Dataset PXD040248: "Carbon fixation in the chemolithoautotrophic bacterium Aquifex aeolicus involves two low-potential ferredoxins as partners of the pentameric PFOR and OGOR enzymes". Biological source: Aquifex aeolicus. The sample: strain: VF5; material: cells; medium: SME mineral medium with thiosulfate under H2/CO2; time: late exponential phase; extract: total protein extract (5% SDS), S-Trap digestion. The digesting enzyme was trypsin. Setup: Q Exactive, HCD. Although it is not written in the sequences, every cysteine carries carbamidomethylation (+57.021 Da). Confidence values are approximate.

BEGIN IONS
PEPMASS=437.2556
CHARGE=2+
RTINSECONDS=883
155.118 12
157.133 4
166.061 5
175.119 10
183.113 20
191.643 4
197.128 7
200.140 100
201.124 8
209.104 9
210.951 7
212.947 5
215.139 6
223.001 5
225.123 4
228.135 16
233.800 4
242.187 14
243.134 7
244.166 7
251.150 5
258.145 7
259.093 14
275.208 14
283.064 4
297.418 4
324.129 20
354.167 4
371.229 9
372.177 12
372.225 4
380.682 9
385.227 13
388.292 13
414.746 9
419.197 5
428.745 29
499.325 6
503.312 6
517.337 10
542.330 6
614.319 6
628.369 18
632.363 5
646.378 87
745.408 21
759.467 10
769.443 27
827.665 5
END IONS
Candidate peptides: {"NIEELKK": "99%"}
Molecular formula: C38H68N10O13; Calculated monoisotopic mass: 872.4967 Da; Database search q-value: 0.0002; Source protein: SPOR domain-containing protein (aq_1689, O67596); Species: Aquifex aeolicus; Neutral mass: 872.497 Da; Order not shown by the fragments: none
Fragment annotation:
- 200.140: a2+
- 646.378: y5+
- 428.745: precursor-NH3++
- 628.369: y5-H2O+
- 228.135: b2+
- 275.208: y2+
- 242.187: int. LK
- 259.093: int. EE
- 388.292: y3+
- 372.177: int. IEE
- 517.337: y4+
- 759.467: y6+
- 371.229: y6-H2O++
- 243.134: int. IE
- 215.139: int. IE-CO
- 499.325: y4-H2O+
- 354.167: int. IEE-H2O
- 225.123: int. IE-H2O